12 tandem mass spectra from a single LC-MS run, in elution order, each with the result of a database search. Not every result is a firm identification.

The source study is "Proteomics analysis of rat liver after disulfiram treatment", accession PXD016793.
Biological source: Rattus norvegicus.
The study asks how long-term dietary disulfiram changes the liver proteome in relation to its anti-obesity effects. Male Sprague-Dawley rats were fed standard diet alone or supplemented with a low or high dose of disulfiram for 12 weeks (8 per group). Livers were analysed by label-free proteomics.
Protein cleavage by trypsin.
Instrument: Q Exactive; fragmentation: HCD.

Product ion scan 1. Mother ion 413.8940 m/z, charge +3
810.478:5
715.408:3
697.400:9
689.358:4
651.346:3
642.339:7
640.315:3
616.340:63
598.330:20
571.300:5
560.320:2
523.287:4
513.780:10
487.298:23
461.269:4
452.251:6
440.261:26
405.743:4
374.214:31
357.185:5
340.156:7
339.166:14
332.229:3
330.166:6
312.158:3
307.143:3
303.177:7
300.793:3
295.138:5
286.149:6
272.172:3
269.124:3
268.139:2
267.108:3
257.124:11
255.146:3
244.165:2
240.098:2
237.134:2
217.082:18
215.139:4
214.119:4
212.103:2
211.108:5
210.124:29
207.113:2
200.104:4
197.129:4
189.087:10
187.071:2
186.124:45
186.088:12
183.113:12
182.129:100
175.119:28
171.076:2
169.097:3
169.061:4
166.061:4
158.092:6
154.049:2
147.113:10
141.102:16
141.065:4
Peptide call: (+57.02)-GVSEIVHEGKK, probability 70%
Explained peaks:
a2+ 186.124
y5+ 598.330
y1+ 147.113
y9++ 513.780
y6+ 697.400
b6+ 642.339
y7+ 810.478
y4+ 461.269
b2+ 214.119
y7++ 405.743
y3+ 332.229

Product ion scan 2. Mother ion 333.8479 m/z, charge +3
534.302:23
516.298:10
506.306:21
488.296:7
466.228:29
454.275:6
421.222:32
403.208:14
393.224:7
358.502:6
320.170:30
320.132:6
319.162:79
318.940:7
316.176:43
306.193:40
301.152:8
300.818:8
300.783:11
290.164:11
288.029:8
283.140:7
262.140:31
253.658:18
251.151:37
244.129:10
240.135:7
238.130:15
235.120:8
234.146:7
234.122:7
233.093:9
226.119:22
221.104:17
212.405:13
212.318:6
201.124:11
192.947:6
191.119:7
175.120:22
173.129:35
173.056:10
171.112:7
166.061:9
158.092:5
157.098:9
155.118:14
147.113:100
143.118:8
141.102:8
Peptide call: SIHT(-18.01)LFGDK, probability 45% / S(-18.01)IHTLFGDK, probability 40% / S(-18.01)LHTLFGDK, probability 5%
Explained peaks, taking the likeliest candidate:
y1+ 147.113
y3+ 319.162
internal IH 251.151
a2+ 173.129
b4+ 421.222
y2+ 262.140
b3-H2O+ 320.170
y4+ 466.228
b5+ 534.302
a5+ 506.306
internal HT(-18.01) 221.104
b4-H2O+ 403.208
y5++ 290.164
b2+ 201.124
y2-H2O+ 244.129
b5-H2O+ 516.298
internal GD 173.056
y3-H2O+ 301.152
a4+ 393.224

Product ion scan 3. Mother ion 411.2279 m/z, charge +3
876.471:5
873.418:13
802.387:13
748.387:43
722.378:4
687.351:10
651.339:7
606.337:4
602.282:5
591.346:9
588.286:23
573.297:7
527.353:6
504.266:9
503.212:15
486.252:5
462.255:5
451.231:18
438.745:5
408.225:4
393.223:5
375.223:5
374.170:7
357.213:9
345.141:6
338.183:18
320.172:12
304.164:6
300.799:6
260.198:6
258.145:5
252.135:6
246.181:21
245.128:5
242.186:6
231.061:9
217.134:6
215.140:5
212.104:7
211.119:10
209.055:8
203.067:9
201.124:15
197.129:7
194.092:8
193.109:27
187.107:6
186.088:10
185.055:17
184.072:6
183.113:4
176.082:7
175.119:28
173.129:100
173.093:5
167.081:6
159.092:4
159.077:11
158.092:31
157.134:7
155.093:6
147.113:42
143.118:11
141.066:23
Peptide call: NAGLKPFEQ(+0.98)VK, probability 99%
Explained peaks:
y6+ 748.387
y1+ 147.113
a2+ 158.092
y2+ 246.181
b4-H2O+ 338.183
internal PFEQ(+0.98) 503.212
b2+ 186.088
y4+ 504.266
y3-H2O+ 357.213
internal PFE 374.170
y5+ 651.339
y3+ 375.223
internal PFEQ(+0.98)V 602.282
y7++ 438.745
y4-H2O+ 486.252

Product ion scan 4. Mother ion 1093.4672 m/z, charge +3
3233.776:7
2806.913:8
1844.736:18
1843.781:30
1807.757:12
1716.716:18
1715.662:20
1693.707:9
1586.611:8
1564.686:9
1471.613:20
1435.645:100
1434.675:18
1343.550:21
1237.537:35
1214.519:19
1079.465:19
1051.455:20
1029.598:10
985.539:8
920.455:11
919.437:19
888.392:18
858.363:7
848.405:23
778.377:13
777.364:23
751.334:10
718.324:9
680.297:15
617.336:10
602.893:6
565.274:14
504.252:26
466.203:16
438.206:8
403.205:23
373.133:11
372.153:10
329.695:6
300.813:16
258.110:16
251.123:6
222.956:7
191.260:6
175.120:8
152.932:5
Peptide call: AADAHVDAHYYEQN(+0.98)EQPTGTC(+57.02)AAC(+57.02)ITGGNR, probability 50% / AADAHVDAHYYEQNEQ(+0.98)PTGTC(+57.02)AAC(+57.02)ITGGNR, probability 45%
Explained peaks, taking the likeliest candidate:
y14+ 1435.645
y12+ 1237.537
b16+ 1843.781
y5+ 504.252
y4+ 403.205
y8+ 848.405
y7+ 777.364
b12+ 1343.550
b10+ 1051.455
b13+ 1471.613
b15+ 1715.662
y10+ 1079.465
y9+ 919.437
b11+ 1214.519
b9+ 888.392
b3+ 258.110
b5+ 466.203
b7+ 680.297
b6+ 565.274
y17+ 1807.757
internal EQN(+0.98) 373.133
b8+ 751.334
y6+ 617.336
y14++ 718.324
a5+ 438.206
y1+ 175.120
b15++ 858.363

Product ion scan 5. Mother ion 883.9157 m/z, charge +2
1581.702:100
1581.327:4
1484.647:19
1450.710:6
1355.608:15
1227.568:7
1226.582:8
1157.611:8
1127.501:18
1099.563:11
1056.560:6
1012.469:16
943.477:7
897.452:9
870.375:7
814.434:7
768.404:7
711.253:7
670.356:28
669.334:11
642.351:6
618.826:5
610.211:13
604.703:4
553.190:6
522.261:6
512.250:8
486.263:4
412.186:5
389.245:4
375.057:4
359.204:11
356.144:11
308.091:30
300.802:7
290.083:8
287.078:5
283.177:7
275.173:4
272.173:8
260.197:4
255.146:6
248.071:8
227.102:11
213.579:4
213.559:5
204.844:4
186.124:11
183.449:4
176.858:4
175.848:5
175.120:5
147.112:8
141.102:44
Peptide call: (+57.02)-KPEEVDDEVFYSPR, probability 45% / K(+57.02)PEEVDDEVFYSPR, probability 45%
Explained peaks, taking the likeliest candidate:
y13+ 1581.702
y12+ 1484.647
y9+ 1127.501
y8+ 1012.469
y11+ 1355.608
internal PEE 356.144
y3+ 359.204
internal PE 227.102
y5+ 669.334
b1+ 186.124
y7+ 897.452
y2+ 272.173
y10+ 1226.582
b2+ 283.177
b10-H2O+ 1227.568
b7+ 870.375
y6+ 768.404
y2-NH3+ 255.146
y4+ 522.261
y1+ 175.120

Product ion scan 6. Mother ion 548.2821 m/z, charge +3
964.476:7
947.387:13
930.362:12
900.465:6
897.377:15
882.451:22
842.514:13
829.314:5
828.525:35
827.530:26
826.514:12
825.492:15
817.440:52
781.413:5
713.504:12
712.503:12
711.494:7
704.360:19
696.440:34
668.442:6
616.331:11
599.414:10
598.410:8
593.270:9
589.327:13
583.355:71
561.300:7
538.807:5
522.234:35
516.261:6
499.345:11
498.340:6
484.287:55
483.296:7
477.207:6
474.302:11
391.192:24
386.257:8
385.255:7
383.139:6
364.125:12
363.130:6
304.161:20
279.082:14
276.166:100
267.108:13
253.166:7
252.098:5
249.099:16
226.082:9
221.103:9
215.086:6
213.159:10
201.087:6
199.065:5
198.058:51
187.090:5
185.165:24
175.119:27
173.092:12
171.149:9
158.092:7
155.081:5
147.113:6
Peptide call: IRVDVLEN(-17.03)QAMDTR, probability 50% / IRVDVLENQ(-17.03)AMDTR, probability 20%
Explained peaks, taking the likeliest candidate:
y2+ 276.166
b5+ 583.355
b4+ 484.287
y4+ 522.234
b6+ 696.440
y1+ 175.119
internal VL-CO 185.165
y3+ 391.192
y8+ 947.387
y8-NH3+ 930.362
internal VL 213.159
y5+ 593.270
internal N(-17.03)Q 226.082
y1-NH3+ 158.092
b10++ 561.300
b2-NH3+ 253.166
a6+ 668.442

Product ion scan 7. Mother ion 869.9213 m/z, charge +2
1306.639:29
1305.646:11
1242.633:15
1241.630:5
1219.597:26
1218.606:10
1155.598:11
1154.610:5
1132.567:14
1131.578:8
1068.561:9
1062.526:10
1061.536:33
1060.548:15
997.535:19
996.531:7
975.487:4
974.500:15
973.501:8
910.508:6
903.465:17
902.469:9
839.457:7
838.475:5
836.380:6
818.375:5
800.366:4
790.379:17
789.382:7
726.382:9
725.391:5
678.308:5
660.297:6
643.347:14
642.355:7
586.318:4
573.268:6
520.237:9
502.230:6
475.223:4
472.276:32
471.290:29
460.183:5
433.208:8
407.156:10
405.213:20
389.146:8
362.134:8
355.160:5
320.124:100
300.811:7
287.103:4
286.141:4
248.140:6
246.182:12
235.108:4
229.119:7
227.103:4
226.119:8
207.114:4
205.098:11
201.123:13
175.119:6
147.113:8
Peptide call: FGDLSSASAIM(+15.99)GN(+0.98)PQVK, probability 65% / FGDLSSASAIM(+15.99)GNPQ(+0.98)VK, probability 35%
Explained peaks, taking the likeliest candidate:
b3+ 320.124
y10+ 1061.536
y13+ 1306.639
y4+ 471.290
y12+ 1219.597
a4+ 405.213
y10-CH4SO+ 997.535
y7+ 790.379
y8+ 903.465
y9+ 974.500
y13-CH4SO+ 1242.633
y11+ 1132.567
y6+ 643.347
internal LS 201.123
y2+ 246.182
y12-CH4SO+ 1155.598
b2+ 205.098
y7-CH4SO+ 726.382
b5+ 520.237
y1+ 147.113
internal PQ 226.119
b4+ 433.208
internal DL 229.119
y8-CH4SO+ 839.457
b9+ 836.380
b7-H2O+ 660.297
b5-H2O+ 502.230
b9-H2O+ 818.375
b7+ 678.308
internal GDL 286.141
y5+ 586.318

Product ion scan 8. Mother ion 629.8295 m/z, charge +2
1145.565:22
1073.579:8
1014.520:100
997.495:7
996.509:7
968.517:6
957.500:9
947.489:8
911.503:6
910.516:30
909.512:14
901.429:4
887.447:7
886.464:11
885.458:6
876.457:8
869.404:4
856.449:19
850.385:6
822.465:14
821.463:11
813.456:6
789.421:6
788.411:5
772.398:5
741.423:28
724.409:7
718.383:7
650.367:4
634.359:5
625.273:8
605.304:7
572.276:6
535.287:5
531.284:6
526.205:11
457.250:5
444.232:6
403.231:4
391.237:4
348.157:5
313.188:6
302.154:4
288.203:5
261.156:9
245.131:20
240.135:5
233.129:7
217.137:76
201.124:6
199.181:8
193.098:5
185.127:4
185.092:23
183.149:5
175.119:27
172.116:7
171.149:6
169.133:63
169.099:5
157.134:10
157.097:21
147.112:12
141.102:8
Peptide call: IMGTS(+27.99)PLQIDR, probability 90%
Explained peaks:
y9+ 1014.520
a2+ 217.137
y6+ 741.423
y1+ 175.119
y10+ 1145.565
b2+ 245.131
y7+ 856.449
y8+ 957.500
y9-H2O+ 996.509
y6-NH3+ 724.409
y9-NH3+ 997.495
y4+ 531.284
y3+ 403.231
b3+ 302.154

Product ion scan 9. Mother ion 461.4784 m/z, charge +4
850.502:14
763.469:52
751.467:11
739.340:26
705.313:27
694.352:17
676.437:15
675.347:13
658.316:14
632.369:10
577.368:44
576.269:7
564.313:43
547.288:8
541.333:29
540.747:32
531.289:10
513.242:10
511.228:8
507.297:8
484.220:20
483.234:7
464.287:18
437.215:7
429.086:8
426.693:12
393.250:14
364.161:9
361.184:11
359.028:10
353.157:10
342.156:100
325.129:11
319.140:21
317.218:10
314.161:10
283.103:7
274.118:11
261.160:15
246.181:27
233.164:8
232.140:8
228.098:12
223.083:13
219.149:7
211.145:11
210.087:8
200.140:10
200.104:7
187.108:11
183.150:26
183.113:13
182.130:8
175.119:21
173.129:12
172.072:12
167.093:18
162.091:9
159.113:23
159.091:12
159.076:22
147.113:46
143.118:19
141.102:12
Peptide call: FH(+57.02)PEHFLDAQGNFVK, probability 55% / (+57.02)-FHPEHFLDAQGNFVK, probability 15%
Explained peaks, taking the likeliest candidate:
b2+ 342.156
y1+ 147.113
y5+ 564.313
b8++ 540.747
b5+ 705.313
y2+ 246.181
internal PEHFLD 739.340
internal GNF 319.140
b12+++ 484.220
y3+ 393.250
y6-NH3+ 675.347
b6++ 426.693
internal NFV 361.184
b5++ 353.157
a2+ 314.161
internal HFLD 513.242
internal PEH 364.161
y5-NH3+ 547.288
internal PEHF 511.228
y4+ 507.297
b7++ 483.234
b9++ 576.269

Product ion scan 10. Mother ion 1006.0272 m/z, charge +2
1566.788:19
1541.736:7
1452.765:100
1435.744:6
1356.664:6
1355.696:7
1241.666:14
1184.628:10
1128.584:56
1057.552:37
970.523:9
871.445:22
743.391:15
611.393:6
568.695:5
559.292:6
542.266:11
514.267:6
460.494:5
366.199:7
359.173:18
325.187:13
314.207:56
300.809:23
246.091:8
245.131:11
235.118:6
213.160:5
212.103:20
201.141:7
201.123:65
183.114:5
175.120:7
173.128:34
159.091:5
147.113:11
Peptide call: TVLMNPNIASVQTN(-17.03)EVGLK, probability 65%
Explained peaks:
y14+ 1452.765
b2+ 201.123
y11+ 1128.584
b3+ 314.207
y10+ 1057.552
a2+ 173.128
y8+ 871.445
internal NP 212.103
y15+ 1566.788
internal LMN 359.173
y7+ 743.391
y12+ 1241.666
internal PNI 325.187
y1+ 147.113
internal LM 245.131
b5-NH3+ 542.266
y9+ 970.523
internal MN 246.091
y13+ 1355.696
b5+ 559.292
y14-NH3+ 1435.744
internal VL 213.160
b2-H2O+ 183.114

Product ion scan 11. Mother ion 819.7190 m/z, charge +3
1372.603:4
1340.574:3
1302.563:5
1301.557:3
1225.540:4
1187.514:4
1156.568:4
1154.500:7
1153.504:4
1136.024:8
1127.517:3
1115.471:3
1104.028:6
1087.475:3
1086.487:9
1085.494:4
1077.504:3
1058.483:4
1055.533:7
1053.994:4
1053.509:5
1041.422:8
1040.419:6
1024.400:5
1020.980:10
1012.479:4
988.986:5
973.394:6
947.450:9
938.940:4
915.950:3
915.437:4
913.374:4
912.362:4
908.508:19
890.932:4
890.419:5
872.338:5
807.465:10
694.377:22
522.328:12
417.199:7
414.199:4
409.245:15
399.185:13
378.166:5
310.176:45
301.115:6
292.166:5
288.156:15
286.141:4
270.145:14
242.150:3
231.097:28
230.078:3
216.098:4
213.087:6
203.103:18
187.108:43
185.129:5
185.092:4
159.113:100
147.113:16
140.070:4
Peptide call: SVTEFNGDTITNTM(+15.99)TLGDIVYK + a sodium ion in place of a proton (+21.982 Da) (site open), probability 90%
Explained peaks:
a2+ 159.113
y2+ 310.176
b2+ 187.108
internal TE 231.097
y6+ 694.377
y8+ 908.508
internal TE-CO 203.103
y1+ 147.113
y3+ 409.245
b3+ 288.156
b3-H2O+ 270.145
b4-H2O+ 399.185
y4+ 522.328
y18++ 1020.980
y7+ 807.465
b10+ 1086.487
y17++ 947.450
y20++ 1136.024
b4+ 417.199
y9+ 1055.533
internal TE-H2O 213.087
b9+ 973.394
y20-CH4SO++ 1104.028
y16++ 890.419
b8+ 872.338
y18-CH4SO++ 988.986
y19-CH4SO++ 1053.509
y2-H2O+ 292.166
internal TEF 378.166
b12+ isotope 1302.563
b11+ 1187.514
y19++ 1085.494
y17-NH3++ 938.940
internal TN 216.098
internal LGD 286.141
y18-NH3++ 1012.479
b12+ 1301.557
y20-NH3++ 1127.517

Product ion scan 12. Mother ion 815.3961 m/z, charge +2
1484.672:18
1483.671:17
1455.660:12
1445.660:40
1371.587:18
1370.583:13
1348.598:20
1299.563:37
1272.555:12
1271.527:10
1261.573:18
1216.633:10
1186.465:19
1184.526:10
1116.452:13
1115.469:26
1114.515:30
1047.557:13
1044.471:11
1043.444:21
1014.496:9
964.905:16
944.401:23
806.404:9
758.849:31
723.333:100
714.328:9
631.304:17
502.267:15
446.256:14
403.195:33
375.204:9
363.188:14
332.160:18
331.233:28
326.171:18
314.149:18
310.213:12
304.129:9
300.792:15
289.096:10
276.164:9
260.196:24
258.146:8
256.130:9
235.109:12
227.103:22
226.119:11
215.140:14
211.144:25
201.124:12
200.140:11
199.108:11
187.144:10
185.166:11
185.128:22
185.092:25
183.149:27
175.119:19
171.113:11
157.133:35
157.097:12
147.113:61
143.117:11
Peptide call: IAPSFAVESMEDALK plus a sodium ion in place of a proton (+21.982 Da), site not determined, probability 90%
Explained peaks:
y13++ 723.333
y1+ 147.113
y13+ 1445.660
b12+ 1299.563
a2+ 157.133
internal APSF 403.195
y14++ 758.849
y10+ 1114.515
y3+ 331.233
internal PS 185.092
y2+ 260.196
y8+ 944.401
b2+ 185.128
y12+ 1348.598
internal PSF 332.160
b14+ isotope 1484.672
y11+ 1261.573
internal PSF-H2O 314.149
b13+ isotope 1371.587
b14+ 1483.671
internal PSFAV 502.267
y4+ 446.256
b13+ 1370.583
internal PS-CO 157.097
internal SF 235.109
internal AV 171.113
internal AV-CO 143.117
b11+ 1184.526
internal APS 256.130
y13-H2O++ 714.328